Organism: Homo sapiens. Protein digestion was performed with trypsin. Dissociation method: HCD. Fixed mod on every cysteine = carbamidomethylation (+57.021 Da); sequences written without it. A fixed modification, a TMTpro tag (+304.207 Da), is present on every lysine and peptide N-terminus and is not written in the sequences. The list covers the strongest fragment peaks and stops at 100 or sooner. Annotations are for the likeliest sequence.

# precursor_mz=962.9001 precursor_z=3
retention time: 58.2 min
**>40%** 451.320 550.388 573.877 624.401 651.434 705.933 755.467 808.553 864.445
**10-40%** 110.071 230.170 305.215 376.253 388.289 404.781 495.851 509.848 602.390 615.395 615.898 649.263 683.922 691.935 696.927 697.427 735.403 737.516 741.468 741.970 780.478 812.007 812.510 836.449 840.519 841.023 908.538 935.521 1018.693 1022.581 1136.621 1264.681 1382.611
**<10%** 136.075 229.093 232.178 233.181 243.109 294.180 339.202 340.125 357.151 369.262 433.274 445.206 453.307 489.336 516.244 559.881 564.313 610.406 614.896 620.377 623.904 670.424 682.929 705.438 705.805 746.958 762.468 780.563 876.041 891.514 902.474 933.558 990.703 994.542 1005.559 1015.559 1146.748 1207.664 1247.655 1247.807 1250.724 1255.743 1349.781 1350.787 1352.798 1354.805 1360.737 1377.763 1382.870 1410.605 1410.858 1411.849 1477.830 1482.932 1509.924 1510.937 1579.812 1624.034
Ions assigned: {"136.075": "imm(Y)", "229.093": "internal NN", "243.109": "internal NQ", "305.215": "cleaved tag", "339.202": "internal PIQ", "357.151": "internal NNQ", "369.262": "b1²⁺", "404.781": "b2²⁺", "451.320": "y1", "453.307": "b3²⁺", "509.848": "b4²⁺", "550.388": "y2", "573.877": "b5²⁺", "615.395": "b6-H2O²⁺", "615.898": "b6-H2O²⁺+i", "624.401": "b6²⁺", "651.434": "y3", "696.927": "b7-H2O²⁺", "697.427": "b7-H2O²⁺+i", "705.933": "b7²⁺", "737.516": "b1", "746.958": "b8-NH3²⁺", "755.467": "b8²⁺", "762.468": "y4-H2O", "780.478": "y4", "780.563": "a2", "808.553": "b2", "812.007": "b9²⁺", "812.510": "b9²⁺+i", "840.519": "b10²⁺", "841.023": "b10²⁺+i", "876.041": "b11²⁺", "891.514": "y5-NH3", "908.538": "y5", "1005.559": "y6-NH3", "1018.693": "b4", "1022.581": "y6", "1136.621": "y7", "1146.748": "b5", "1207.664": "y8", "1247.655": "y9-NH3", "1264.681": "y9", "1360.737": "y10-NH3", "1377.763": "y10", "1382.870": "a7", "1410.858": "b7", "1411.849": "b7+i", "1509.924": "b8", "1510.937": "b8+i"}
Putative IDs:
1. KAPIQTYVLGANNQETVK (confidence 0.99)
Elemental formula: C111[13C]21H219N27[15N]6O37; Calculated mass: 2885.6796 Da; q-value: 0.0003; Organism: Homo sapiens; Order not fixed by the main ion series: none